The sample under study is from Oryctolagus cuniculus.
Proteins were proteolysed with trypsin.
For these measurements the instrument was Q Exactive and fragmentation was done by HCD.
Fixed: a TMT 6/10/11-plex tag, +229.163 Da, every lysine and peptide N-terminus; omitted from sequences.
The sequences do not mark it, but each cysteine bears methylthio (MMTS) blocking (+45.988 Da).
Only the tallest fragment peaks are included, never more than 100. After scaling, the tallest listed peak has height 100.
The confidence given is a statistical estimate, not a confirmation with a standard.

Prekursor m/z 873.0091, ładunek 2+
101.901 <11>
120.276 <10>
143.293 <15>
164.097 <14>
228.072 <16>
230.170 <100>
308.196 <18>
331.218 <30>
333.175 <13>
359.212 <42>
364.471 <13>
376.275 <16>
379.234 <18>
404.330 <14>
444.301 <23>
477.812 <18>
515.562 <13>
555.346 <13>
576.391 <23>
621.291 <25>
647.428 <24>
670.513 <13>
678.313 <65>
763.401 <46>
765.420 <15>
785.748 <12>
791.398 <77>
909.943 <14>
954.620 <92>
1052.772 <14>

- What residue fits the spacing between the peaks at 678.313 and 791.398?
  Subtraction gives 113.085, which matches the residue mass of leucine or isoleucine (L/I) (113.084).

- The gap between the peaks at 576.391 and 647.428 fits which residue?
  The gap amounts to 71.037; the matching residue is alanine (A) at residue mass 71.037.

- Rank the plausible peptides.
  ELCGLPPIASLK (prob. 99%)

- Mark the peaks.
  230.170 is whole tag, 954.620 is y7, 791.398 is b5, 678.313 is b4, 763.401 is a5, 359.212 is b1, 331.218 is a1, 621.291 is b3, 647.428 is y4, 576.391 is y3, 444.301 is a2, 477.812 is y7++, 308.196 is int LPP, 379.234 is int PPIA, 376.275 is y1

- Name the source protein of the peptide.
  Phosphoinositide phospholipase C (PLCL1, A0A5F9CT23), residues 914 to 925.

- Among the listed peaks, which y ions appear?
  y1, y3, y4 and y7.